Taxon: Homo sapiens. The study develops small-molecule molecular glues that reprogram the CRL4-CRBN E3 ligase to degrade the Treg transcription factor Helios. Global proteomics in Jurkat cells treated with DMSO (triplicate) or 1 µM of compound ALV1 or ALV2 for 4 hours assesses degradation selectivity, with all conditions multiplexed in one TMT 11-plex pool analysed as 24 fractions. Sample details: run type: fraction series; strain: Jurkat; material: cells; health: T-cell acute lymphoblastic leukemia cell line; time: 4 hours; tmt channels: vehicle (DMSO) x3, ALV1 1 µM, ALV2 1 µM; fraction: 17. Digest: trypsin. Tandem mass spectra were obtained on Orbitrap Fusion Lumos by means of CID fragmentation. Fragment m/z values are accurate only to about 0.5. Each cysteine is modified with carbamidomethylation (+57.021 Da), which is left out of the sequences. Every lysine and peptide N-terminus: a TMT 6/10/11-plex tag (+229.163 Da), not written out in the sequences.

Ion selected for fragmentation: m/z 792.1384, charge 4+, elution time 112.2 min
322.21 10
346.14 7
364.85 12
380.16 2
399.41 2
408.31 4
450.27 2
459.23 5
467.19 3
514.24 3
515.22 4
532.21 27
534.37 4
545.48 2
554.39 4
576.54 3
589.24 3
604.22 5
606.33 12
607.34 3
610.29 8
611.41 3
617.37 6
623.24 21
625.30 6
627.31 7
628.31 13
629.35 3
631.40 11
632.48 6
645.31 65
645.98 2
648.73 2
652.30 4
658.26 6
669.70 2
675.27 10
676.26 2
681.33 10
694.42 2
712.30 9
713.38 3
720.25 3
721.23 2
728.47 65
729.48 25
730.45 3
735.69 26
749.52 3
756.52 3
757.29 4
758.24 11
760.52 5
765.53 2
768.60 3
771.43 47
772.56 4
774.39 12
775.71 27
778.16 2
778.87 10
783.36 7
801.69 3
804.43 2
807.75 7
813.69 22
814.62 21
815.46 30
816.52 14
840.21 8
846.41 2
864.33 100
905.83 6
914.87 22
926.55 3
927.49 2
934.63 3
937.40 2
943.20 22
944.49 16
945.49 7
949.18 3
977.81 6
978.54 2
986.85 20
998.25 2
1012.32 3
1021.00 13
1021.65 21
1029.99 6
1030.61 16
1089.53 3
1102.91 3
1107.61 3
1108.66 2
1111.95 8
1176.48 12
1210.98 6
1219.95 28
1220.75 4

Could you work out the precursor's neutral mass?
The calculation (m/z − 1.00728) × 4 returns 3164.524 Da.

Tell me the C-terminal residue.
Arginine, symbol R.

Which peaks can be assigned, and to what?
322.21 y2 | 364.85 y6++ or b5++ | 534.37 y4 | 631.40 y5 | 632.48 y5 M+1 | 728.47 y6 or b5 | 758.24 b11++ | 813.69 y21+++ | 815.46 y7 | 816.52 y7 M+1 | 864.33 b13++ | 914.87 b14++ | 943.20 b15++ | 944.49 y8 | 945.49 y8 M+1 | 986.85 b16++ | 1089.53 y9-H2O | 1107.61 y9 | 1108.66 y9 M+1 | 1111.95 b18++ | 1176.48 b19++ or y10-H2O | 1219.95 b20++ or y21++

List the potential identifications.
GQVTLYEHNNELVTGSSYESPPPDFR - confident

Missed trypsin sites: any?
Zero.

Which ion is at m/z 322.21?
It is y2 at m/z 322.21: the last 2 residues (FR), charge 1+.